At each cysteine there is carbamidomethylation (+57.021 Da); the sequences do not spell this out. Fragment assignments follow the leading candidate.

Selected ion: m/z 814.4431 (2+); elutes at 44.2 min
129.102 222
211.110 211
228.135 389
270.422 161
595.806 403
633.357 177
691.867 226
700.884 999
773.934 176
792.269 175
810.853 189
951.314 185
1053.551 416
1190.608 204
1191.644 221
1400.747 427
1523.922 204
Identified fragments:
y1-H2O: 129.102
b2-NH3: 211.110
b2: 228.135
y10^2+: 595.806
y12-H2O^2+: 691.867
y12^2+: 700.884
y9: 1053.551
y10: 1190.608
y12: 1400.747
Candidates, best first:
* VQPLHSTSLFENKK: low
Neutral mass: 1626.872 Da

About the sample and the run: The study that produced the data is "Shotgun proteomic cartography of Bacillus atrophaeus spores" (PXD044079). Sample: Bacillus atrophaeus ATCC 9372. Recorded for this sample: strain: ATCC 9372; material: spores; extract: SDS-PAGE single band, trypsin digest. The protease here was trypsin. The mass spectrometer was Q Exactive HF.